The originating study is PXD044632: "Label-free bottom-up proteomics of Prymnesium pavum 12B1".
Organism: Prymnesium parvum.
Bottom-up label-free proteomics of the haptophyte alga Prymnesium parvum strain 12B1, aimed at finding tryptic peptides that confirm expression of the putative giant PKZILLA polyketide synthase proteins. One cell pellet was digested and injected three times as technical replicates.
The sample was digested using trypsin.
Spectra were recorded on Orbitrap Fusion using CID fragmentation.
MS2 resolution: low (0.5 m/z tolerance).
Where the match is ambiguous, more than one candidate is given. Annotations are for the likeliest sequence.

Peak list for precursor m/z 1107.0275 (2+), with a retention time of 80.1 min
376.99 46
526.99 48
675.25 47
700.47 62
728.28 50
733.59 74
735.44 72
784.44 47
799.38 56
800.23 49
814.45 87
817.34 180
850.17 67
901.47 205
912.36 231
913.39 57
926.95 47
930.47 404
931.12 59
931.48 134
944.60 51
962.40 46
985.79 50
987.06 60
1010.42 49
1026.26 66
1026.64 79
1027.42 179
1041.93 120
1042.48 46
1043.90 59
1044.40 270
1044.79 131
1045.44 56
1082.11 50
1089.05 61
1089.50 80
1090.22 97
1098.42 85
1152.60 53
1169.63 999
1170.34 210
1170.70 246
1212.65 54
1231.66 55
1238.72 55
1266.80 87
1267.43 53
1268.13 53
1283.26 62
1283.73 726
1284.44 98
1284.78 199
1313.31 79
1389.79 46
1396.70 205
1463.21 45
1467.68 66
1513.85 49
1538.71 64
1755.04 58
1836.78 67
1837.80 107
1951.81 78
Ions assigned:
675.25: b6
700.47: y6
728.28: b7-18
799.38: b8-18
814.45: y8
817.34: b8
901.47: y9
912.36: b9-18
930.47: b9
1027.42: b10-17
1044.40: b10
1152.60: y12-17
1169.63: y12
1283.73: y13
1396.70: y14
1467.68: y15
1538.71: y16
1836.78: b19
1951.81: b20
Assignment: GC(cam)IQTDAAINPGNSGGPLLDSR (secure, 99%)
PTMs: carbamidomethylation on C2
Chemical formula: C90H149N29O34S
Monoisotopic mass: 2212.0542 Da
Error: -6.2 ppm
Share of listed intensity explained: 54%
Cleavages seen: 10 of 21
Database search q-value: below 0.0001
Species: Prymnesium parvum
Observed mass: 2212.040 Da